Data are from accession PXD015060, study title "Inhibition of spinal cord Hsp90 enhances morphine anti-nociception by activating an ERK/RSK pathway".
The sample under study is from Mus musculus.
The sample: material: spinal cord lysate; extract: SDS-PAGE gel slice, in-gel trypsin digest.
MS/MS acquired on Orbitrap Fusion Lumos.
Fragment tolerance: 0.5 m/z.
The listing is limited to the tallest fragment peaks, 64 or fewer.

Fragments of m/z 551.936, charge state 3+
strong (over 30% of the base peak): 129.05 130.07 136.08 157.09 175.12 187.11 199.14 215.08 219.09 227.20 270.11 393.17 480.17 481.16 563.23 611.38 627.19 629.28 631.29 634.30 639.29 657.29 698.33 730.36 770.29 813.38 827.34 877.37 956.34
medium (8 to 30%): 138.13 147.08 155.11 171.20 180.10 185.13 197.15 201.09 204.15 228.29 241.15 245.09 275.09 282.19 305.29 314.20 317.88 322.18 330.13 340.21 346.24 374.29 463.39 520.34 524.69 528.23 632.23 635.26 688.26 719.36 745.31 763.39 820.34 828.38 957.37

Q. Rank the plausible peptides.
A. ELREELGEAM(+15.99)SAFR (very strong)

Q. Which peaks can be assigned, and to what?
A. {"y1 +R": 175.12, "y2 +F": 322.18, "y3 +A": 393.17, "y3²⁺": 197.15, "y4 +S": 480.17, "y5 +M(+15.99)": 627.19, "y5²⁺": 314.20, "y6 +A": 698.33, "b4": 528.23, "b5 +E": 657.29, "b6 +L": 770.29, "b8 +GE": 956.34, "b11²⁺ +AM(+15.99)S": 631.29, "y1-H2O": 157.09, "b5-H2O": 639.29, "a2": 215.08, "y7 or b7": 827.34, "y4+i": 481.16, "b8+i": 957.37}

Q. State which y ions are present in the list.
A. y1, y2, y3, y4, y5 and y6.

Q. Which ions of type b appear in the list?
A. b4, b5, b6, b8 and b11.

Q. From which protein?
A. U8 snoRNA-decapping enzyme (Nudt16, Q6P3D0), residues 76 to 89.